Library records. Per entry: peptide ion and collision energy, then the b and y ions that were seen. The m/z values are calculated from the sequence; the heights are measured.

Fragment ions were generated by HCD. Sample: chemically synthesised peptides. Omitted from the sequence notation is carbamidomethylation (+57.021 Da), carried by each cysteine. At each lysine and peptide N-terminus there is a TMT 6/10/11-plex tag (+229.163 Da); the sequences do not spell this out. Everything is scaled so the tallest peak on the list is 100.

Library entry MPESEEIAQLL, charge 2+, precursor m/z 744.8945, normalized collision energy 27
132.1019	5	y1
245.1860	28	y2
361.2107	6	b1
373.2445	8	y3
444.2816	3	y4
587.3060	8	b3
674.3381	7	b4
803.3807	14	b5
932.4233	100	b6
1045.5073	37	b7
1116.5444	32	b8
1244.6030	25	b9

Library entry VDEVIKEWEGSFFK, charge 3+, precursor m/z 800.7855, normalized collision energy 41
329.2386	36	b1
376.2757	68	y1
444.2656	95	b2
523.3442	45	y2
571.8629	29	b6^2
573.3082	100	b3
636.3842	49	b7^2
670.4125	24	y3
672.3766	77	b4
729.4238	14	b8^2
757.4446	25	y4
785.4606	46	b5
793.9451	24	b9^2
808.4479	13	y9^2
814.4661	65	y5
822.4559	14	b10^2
864.9899	10	y10^2
865.9719	18	b11^2
914.5241	6	y11^2
939.5061	8	b12^2
943.5087	33	y6
979.0454	9	y12^2
1013.0403	5	b13^2
1036.5588	9	y13^2
1129.5880	30	y7
1142.7185	5	b6
1258.6306	20	y8
1271.7611	7	b7
1586.8831	2	b9
1615.8884	2	y9
1728.9725	1	y10

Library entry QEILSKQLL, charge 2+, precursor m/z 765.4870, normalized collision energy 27
358.2288	26	b1
373.2445	2	y3
487.2714	31	b2
579.3683	23	b6^2
600.3555	22	b3
643.3976	55	b7^2
699.9397	100	b8^2
713.4395	22	b4
730.5024	5	y4
800.4716	7	b5
817.5345	18	y5
930.6185	17	y6
1043.7026	13	y7
1172.7452	13	y8

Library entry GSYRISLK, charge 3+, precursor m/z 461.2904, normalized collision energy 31
245.1835	3	y2^2
287.1917	4	b1
288.6996	2	y3^2
347.1977	65	b4^2
374.2237	21	b2
376.2757	100	y1
403.7397	4	b5^2
423.2921	3	y5^2
447.2558	9	b6^2
489.3598	53	y2
503.7978	9	b7^2
504.8238	4	y6^2
537.2870	24	b3
548.3398	8	y7^2
576.3918	82	y3
689.4759	41	y4

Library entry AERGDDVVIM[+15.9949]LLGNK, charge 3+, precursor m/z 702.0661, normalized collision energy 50
293.6791	3	b3^2
301.2073	7	b1
376.2757	29	y1
379.7034	21	b5^2
430.2499	8	b2
437.2168	100	b6^2
486.7510	14	b7^2
490.3187	7	y2
536.2852	15	b8^2
547.3401	24	y3
586.3510	3	b3
592.8273	3	b9^2
660.4242	10	y4
758.3994	8	b5
773.5082	3	y5
873.4264	36	b6
972.4948	11	b7
1071.5632	7	b8
1184.6472	2	b9

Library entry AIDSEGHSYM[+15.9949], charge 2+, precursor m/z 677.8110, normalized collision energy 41
166.0532	28	y1
301.2073	16	b1
329.1166	4	y2
414.2914	10	b2
470.2403	11	b7^2
513.7563	9	b8^2
529.3184	45	b3
616.3503	22	b4
745.3929	42	b5
802.4144	100	b6

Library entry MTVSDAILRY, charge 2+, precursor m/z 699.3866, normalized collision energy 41
182.0812	10	y1
338.1823	7	y2
361.2107	20	b1
451.2664	4	y3
462.2584	18	b2
561.3268	14	b3
635.3875	51	y5
648.3588	5	b4
750.4145	4	y6
763.3857	100	b5
834.4229	67	b6
837.4465	8	y7
936.5149	8	y8
947.5070	22	b7
1037.5626	13	y9
1060.5909	6	b8

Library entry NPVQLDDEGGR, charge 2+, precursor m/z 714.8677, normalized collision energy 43
175.1190	41	y1
232.1404	5	y2
289.1619	59	y3
344.2131	100	b1
418.2045	77	y4
441.2659	18	b2
533.2314	34	y5
540.3343	16	b3
648.2584	5	y6
668.3929	11	b4
761.3424	5	y7
781.4769	2	b5
889.4010	4	y8
896.5039	2	b6
988.4694	3	y9
1011.5308	3	b7
1085.5222	11	y10
1254.6163	1	b10

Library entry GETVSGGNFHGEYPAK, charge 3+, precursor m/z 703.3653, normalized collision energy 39
376.2757	51	y1
416.2343	11	b2
447.3128	11	y2
515.7796	8	y7^2
517.2819	19	b3
544.3656	100	y3
608.3014	12	b10^2
616.3503	18	b4
636.8121	26	b11^2
701.3334	13	b12^2
703.3568	68	y11^2
707.4290	38	y4
782.8651	8	b13^2
817.4253	19	b7
893.4930	35	y6
931.4683	66	b8
1078.5366	35	b9

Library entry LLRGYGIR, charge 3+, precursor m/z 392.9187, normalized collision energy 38
175.1190	99	y1
254.6475	2	y4^2
288.2030	7	y2
306.7234	20	b3^2
335.2341	8	b4^2
343.2543	100	b1
345.2245	61	y3
361.2088	5	y6^2
416.7657	10	b5^2
417.7509	23	y7^2
445.2765	60	b6^2
456.3383	35	b2
508.2878	20	y4
565.3093	66	y5
889.5457	3	b6

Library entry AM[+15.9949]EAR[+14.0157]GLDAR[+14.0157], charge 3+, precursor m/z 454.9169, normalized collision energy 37
189.1346	10	y1
260.1717	100	y2
301.2073	4	b1
375.1987	4	y3
393.7327	32	y7^2
448.2427	2	b2
458.2540	4	y8^2
488.2827	2	y4
545.3042	14	y5
552.2895	8	b8^2
577.2853	4	b3

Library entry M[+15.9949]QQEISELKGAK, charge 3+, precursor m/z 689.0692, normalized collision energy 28
376.2757	38	y1
377.2056	29	b1
431.2997	28	y4^2
447.3128	13	y2
487.8418	100	y5^2
504.3343	60	y3
505.2642	11	b2
552.3631	22	y6^2
595.8791	20	y7^2
652.4211	64	y8^2
716.9424	25	y9^2
762.3654	21	b4
780.9717	23	y10^2
781.4366	47	b9^2
845.0010	40	y11^2
861.5922	17	y4